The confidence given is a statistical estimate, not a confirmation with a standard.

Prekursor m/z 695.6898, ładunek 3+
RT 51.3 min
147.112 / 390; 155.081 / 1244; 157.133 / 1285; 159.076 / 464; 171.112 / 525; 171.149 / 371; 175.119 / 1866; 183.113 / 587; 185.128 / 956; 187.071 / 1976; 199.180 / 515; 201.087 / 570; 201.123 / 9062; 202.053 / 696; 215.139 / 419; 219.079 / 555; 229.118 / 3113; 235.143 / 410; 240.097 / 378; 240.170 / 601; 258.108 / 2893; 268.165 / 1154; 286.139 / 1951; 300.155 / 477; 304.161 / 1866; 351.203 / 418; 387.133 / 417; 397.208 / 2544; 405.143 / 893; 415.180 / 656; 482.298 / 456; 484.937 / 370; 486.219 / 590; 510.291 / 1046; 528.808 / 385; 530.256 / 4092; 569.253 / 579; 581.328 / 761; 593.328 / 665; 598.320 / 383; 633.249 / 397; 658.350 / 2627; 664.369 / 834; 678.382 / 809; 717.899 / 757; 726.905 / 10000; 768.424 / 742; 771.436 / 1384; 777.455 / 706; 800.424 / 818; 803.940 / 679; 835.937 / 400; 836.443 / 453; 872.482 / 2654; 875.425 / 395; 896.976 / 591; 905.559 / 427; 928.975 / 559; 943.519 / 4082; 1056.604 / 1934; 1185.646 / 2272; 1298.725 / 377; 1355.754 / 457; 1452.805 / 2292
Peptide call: DLGEAM[Oxidation]PGIEIATIKPEER (0.50); else DLGEAM[Oxidation]PGLEIATIKPEER (0.50)
Explained peaks for the leading candidate:
* 155.081 = int. PG
* 157.133 = int. IA-CO
* 159.076 = int. GE-CO
* 171.112 = int. LG
* 175.119 = y1
* 185.128 = int. IA
* 187.071 = int. GE
* 201.087 = int. EA
* 201.123 = a2
* 215.139 = int. TI
* 219.079 = int. AM[Oxidation]
* 229.118 = b2
* 240.097 = int. GEA-H2O
* 258.108 = int. GEA
* 268.165 = int. PGI
* 286.139 = b3
* 300.155 = int. LGE
* 304.161 = y2
* 397.208 = int. PGIE
* 405.143 = int. GEAM[Oxidation]
* 415.180 = b4
* 486.219 = b5
* 510.291 = int. PGIEI
* 528.808 = y9 2+
* 530.256 = y4
* 569.253 = b6-CH4SO
* 581.328 = int. PGIEIA
* 593.328 = y10 2+
* 633.249 = b6
* 658.350 = y5
* 678.382 = y12 2+
* 717.899 = y13-H2O 2+
* 726.905 = y13 2+
* 768.424 = y14-CH4SO 2+
* 771.436 = y6
* 800.424 = y14 2+
* 803.940 = y15-CH4SO 2+
* 835.937 = y15 2+
* 836.443 = y15 2+ isotope
* 872.482 = y7
* 896.976 = y17-CH4SO 2+
* 928.975 = y17 2+
* 943.519 = y8
* 1056.604 = y9
* 1185.646 = y10
* 1298.725 = y11
* 1355.754 = y12
* 1452.805 = y13

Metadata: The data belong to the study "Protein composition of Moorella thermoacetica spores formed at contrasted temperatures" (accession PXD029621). Source species: Moorella thermoacetica ATCC 39073. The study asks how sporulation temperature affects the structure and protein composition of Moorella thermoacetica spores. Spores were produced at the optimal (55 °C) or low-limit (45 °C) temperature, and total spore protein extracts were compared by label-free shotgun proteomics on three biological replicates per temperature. Recorded for this sample: strain: ATCC 39073; material: spores; treatment: sporulation at 55 °C; medium: meat liver agar; extract: total spore protein extract. Digestion enzyme: trypsin. Setup: Exactive Plus, HCD.